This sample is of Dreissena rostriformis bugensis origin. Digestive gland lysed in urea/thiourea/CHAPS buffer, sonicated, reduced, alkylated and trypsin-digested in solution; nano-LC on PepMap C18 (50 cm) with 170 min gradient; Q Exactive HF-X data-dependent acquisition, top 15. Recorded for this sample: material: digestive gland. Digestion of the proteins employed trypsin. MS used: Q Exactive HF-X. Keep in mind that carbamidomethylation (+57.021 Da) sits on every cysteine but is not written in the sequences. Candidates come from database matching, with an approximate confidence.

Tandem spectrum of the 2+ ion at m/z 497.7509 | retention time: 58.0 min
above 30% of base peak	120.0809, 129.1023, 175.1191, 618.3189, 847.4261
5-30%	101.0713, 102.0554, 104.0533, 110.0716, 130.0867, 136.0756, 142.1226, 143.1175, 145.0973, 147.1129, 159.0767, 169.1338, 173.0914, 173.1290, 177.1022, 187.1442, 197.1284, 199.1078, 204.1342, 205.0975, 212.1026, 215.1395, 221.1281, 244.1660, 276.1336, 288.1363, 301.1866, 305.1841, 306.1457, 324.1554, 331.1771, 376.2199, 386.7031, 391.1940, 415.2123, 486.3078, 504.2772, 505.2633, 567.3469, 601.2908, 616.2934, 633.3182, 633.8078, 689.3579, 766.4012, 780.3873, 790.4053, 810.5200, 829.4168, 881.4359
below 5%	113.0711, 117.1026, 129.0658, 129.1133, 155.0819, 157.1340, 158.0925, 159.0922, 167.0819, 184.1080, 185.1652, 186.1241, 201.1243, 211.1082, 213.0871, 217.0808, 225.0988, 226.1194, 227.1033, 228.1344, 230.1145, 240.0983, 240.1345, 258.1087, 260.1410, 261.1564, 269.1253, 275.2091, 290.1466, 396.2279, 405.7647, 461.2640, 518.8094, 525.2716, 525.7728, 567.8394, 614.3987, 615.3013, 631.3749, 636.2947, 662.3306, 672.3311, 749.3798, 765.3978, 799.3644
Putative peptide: FGTANLTDR
Certainty: 99%
Calculated mass: 993.4880 Da
Mass error: -0.7 ppm
Intensity explained: 50%
Cleavages seen: 8 of 8
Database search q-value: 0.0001
From protein: Transgelin (DPMN_103316, A0A9D4H5V8)
Residues: 117-125
Order not shown by the fragments: none
Assigned peaks: 120.0809 = immonium F; 129.1133 = immonium R; 145.0973 = internal TA-CO; 155.0819 = internal TA-H2O; 158.0925 = y1-NH3; 159.0767 = internal GT; 173.0914 = internal TA; 175.1191 = y1; 177.1022 = a2; 187.1442 = internal LT-CO; 197.1284 = internal LT-H2O; 205.0975 = b2; 212.1026 = internal GTA-H2O; 215.1395 = internal LT; 217.0808 = internal TD; 228.1344 = internal NL; 230.1145 = internal GTA; 288.1363 = b3-H2O; 290.1466 = y2; 306.1457 = b3; 386.7031 = y7-H2O^2+; 391.1940 = y3; 415.2123 = y8-H2O^2+; 504.2772 = y4; 601.2908 = y5-NH3; 618.3189 = y5; 672.3311 = y6-NH3; 689.3579 = y6; 790.4053 = y7; 829.4168 = y8-H2O; 847.4261 = y8